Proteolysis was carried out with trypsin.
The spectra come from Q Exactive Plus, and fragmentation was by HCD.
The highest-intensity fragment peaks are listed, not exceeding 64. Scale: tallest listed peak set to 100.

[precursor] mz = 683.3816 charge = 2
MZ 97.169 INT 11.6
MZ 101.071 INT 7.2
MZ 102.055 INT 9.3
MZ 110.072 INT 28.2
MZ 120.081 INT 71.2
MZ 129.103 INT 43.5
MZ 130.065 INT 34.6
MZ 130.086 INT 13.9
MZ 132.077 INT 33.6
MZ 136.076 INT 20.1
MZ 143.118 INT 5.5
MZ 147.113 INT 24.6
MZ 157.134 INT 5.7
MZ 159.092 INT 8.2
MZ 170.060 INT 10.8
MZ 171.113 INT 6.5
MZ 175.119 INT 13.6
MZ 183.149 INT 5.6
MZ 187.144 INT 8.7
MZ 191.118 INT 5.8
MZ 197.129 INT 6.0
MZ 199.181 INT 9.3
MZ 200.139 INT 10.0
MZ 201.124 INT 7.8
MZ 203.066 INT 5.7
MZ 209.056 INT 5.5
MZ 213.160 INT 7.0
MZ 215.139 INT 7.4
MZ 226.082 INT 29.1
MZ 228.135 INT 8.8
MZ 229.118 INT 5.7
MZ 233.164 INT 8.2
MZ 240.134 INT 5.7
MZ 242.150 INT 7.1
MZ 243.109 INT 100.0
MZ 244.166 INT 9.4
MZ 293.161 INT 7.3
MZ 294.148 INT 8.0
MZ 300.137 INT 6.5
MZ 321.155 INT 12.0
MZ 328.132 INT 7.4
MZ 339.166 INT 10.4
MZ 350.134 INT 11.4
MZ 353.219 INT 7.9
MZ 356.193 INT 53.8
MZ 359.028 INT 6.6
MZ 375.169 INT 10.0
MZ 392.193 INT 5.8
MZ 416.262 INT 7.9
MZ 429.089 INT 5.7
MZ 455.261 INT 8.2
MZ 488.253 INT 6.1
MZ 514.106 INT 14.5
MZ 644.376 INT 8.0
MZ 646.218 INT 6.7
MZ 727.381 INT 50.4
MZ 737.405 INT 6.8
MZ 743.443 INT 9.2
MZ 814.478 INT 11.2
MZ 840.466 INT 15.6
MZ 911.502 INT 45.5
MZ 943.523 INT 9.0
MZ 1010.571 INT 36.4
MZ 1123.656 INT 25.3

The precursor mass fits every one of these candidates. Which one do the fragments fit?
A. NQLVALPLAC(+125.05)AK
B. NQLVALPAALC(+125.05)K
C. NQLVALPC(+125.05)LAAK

Answer: B
Matches among the b and y ions: 9 for A, 11 for B and 9 for C.

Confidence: 99%
Fragment assignments:
y1 147.113
y2 375.169
y3 488.253
y6 727.381
y7 840.466
y8 911.502
y9 1010.571
y10 1123.656
b2 243.109
b3 356.193
b4 455.261
y1-H2O 129.103
y1-NH3 130.086
b2-NH3 226.082
b3-NH3 339.166
int(VA-CO) 143.118
int(VA) 171.113
int(LV) 213.160
int(PAA) 240.134
int(QL) 242.150
int(ALPA) 353.219
imm(Q) 101.071